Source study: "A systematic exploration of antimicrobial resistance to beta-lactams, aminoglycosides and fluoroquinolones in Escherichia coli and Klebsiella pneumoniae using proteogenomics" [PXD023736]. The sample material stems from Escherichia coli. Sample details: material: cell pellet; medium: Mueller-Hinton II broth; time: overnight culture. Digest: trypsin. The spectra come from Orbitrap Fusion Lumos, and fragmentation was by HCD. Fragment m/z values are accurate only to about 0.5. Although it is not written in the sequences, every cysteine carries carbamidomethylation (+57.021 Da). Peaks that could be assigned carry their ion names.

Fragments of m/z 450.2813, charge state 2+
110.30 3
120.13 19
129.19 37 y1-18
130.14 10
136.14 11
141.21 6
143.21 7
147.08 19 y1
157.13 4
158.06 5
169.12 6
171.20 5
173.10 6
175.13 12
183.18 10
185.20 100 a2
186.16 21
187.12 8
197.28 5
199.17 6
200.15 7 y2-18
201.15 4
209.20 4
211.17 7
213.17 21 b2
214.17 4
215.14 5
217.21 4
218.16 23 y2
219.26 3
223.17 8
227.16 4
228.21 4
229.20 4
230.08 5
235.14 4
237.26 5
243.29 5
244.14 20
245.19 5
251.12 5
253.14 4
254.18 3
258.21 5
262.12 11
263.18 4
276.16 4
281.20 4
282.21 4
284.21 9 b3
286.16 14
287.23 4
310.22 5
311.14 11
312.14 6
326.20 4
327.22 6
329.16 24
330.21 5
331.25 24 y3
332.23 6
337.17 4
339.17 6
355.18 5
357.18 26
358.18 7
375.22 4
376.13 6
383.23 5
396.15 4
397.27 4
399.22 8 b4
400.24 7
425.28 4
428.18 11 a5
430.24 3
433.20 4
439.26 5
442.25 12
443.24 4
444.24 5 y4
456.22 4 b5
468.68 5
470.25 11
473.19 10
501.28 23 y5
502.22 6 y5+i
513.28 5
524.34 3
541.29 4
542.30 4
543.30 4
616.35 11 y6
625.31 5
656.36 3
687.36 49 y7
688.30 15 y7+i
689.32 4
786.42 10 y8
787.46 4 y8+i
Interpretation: LVADGLLAK
Match probability: 0.99
Modified residues: none | Calculated mass: 898.5488 Da | Mass error: -0.8 ppm | Share of listed intensity explained: 42% | Bonds covered: 8 of 8 | From protein: Phytase AppA (appA, P07102) | Observed mass: 898.548 Da | Residues whose order the peaks leave open: none